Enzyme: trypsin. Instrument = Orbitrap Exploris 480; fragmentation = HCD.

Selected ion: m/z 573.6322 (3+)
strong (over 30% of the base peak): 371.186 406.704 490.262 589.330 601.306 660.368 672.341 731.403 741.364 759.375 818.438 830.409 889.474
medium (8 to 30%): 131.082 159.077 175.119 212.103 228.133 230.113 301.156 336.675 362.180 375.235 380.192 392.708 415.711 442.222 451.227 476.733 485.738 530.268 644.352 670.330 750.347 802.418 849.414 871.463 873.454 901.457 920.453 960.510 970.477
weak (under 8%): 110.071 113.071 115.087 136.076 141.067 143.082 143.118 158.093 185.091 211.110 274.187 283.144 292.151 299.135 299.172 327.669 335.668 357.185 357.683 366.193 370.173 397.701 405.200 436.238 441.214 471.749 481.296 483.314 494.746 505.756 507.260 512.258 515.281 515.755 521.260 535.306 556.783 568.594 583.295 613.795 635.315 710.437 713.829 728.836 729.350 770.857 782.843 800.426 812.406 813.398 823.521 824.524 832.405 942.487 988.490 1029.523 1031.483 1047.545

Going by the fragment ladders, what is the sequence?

A neutral mass of 1717.875 Da follows from the precursor at m/z 573.6322 with charge 3+.

Starting from water plus a proton (19.018), the y series reads from the C-terminus:
y1 175.119: +156.101 = R
y2 274.187: +99.068 = V
y3 375.235: +101.048 = T
y4 490.262: +115.027 = D
y5 589.330: +99.068 = V
y6 660.368: +71.038 = A
y7 731.403: +71.035 = A
y8 818.438: +87.035 = S
y9 889.474: +71.036 = A
y10 960.510: +71.036 = A
y11 1047.545: +87.035 = S
From: last y ion; to: whole peptide (MH+); difference: 671.34 = a gap (residues unknown)

b fragments, read from the N-terminus, starting with one proton (1.007):
b 530.268: +529.261 = a gap (residues unknown)
b 601.306: +71.038 = A
b 672.341: +71.035 = A
b 759.375: +87.034 = S
b 830.409: +71.034 = A
b 901.457: +71.048 = A
b 988.490: +87.033 = S

Result: {529.261}AASAASAAVDTVR, incomplete where a mass is shown.

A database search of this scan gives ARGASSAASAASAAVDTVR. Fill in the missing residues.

529.261 Da is ARGASS, whose residues add up to 529.261.
Peptide mass: 1717.871 Da (calculated).

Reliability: confident
Ion assignments:
mz,ion
660.368,y6
818.438,y8
731.403,y7
371.186,b9-H2O²⁺
741.364,b9-H2O
406.704,b10-H2O²⁺
589.330,y5
672.341,b8
889.474,y9
601.306,b7
759.375,b9
490.262,y4
830.409,b10
380.192,b9²⁺
375.235,y3
485.738,b12-H2O²⁺
159.077,int. AS
212.103,int. SAA-H2O
415.711,b10²⁺
175.119,y1
802.418,a10
131.082,int. AS-CO
336.675,b8²⁺
901.457,b11
530.268,b6
451.227,b11²⁺
871.463,y9-H2O
960.510,y10
644.352,a8
301.156,b7²⁺
230.113,int. SAA
442.222,b11-H2O²⁺
970.477,b12-H2O
873.454,a11
141.067,int. AS-H2O
521.260,b13-H2O²⁺
512.258,b6-H2O
800.426,y8-H2O
292.151,b7-H2O²⁺
1047.545,y11
494.746,b12²⁺
583.295,b7-H2O
115.087,int. AA-CO
812.406,b10-H2O
327.669,b8-H2O²⁺
143.082,int. AA
274.187,y2
436.238,y9-H2O²⁺
471.749,y10-H2O²⁺
988.490,b12
158.093,y1-NH3
Another precursor seems to contribute: VQAVDMTEVR (2+), giving b2 228.133, b3 299.172, y5 635.315, y6 750.347, y7 849.414, y8 920.453